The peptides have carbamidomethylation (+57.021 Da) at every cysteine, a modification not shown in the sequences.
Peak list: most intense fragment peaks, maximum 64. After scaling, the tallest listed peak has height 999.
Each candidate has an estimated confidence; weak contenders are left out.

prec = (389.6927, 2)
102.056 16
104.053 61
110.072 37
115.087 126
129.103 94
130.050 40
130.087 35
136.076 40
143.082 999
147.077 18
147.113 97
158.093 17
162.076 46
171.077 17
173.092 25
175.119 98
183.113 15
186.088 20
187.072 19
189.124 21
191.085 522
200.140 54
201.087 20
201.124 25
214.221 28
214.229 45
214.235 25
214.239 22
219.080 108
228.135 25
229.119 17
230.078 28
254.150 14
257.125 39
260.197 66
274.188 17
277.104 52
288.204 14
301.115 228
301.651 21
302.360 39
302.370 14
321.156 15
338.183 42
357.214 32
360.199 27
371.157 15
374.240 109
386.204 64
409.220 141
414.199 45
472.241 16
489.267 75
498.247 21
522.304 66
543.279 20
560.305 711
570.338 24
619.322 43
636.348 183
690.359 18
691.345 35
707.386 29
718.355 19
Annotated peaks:
* 147.113 = y1+
* 260.197 = y2+
* 374.240 = y3+
* 489.267 = y4+
* 560.305 = y5+
* 691.345 = y6+
* 219.080 = b2+
* 129.103 = y1-H2O+
* 130.087 = y1-NH3+
* 357.214 = y3-NH3+
* 472.241 = y4-NH3+
* 543.279 = y5-NH3+
* 191.085 = a2+
* 301.115 = internal ADN
* 414.199 = internal ADNL
* 104.053 = Imm-M
Proposed peptide: SMADNLK, probability 99%
Modified residues: none | Calculated monoisotopic mass: 777.3691 Da | Error: +2.3 ppm | Explained intensity: 45% | Bond coverage: 6 of 6 | Precursor neutral mass: 777.371 Da | Stretches of unproven order: none

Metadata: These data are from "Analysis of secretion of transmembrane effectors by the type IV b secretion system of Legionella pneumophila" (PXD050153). Sample: Legionella pneumophila. Proteins were digested with trypsin. MS/MS on Q Exactive, fragmentation by HCD.